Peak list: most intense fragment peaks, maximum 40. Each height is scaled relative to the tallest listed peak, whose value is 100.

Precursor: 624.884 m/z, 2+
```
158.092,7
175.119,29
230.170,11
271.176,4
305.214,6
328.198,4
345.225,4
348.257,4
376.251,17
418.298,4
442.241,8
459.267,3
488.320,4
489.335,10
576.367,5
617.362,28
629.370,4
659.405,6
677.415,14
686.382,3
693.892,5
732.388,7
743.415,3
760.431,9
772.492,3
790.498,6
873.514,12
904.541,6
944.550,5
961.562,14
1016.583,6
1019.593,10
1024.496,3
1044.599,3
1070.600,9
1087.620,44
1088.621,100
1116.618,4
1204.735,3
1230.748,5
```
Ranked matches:
  [+304.2071]-AISTLNGLR	secure
PTMs: a TMTpro tag on the N-terminus
Formula: C48[13C]7H98N14[15N]2O16
Matched intensity: 40%
Cleavages seen: 8 of 8
Protein's organism: Mus musculus
Measured neutral mass: 1247.753 Da
Order not fixed by the main ion series: none
Peak labels:
```
158.092,7 <y1-NH3>
175.119,29 <y1>
230.170,11 <?>
271.176,4 <y2-NH3>
305.214,6 <tag ion>
328.198,4 <y3-NH3>
345.225,4 <y3>
348.257,4 <a1>
376.251,17 <b1>
418.298,4 <?>
442.241,8 <y4-NH3>
459.267,3 <y4>
488.320,4 <?>
489.335,10 <b2>
576.367,5 <b3>
617.362,28 <?>
629.370,4 <?>
659.405,6 <b4-H2O>
677.415,14 <b4>
686.382,3 <?>
693.892,5 <?>
732.388,7 <?>
743.415,3 <?>
760.431,9 <y7>
772.492,3 <b5-H2O>
790.498,6 <b5>
873.514,12 <y8>
904.541,6 <b6>
944.550,5 <?>
961.562,14 <b7>
1016.583,6 <?>
1019.593,10 <?>
1024.496,3 <?>
1044.599,3 <?>
1070.600,9 <?>
1087.620,44 <?>
1088.621,100 <?>
1116.618,4 <?>
1204.735,3 <?>
1230.748,5 <?>
```

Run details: Sample origin: Mus musculus. The proteins had been digested by trypsin. These spectra were measured on Orbitrap Fusion Lumos.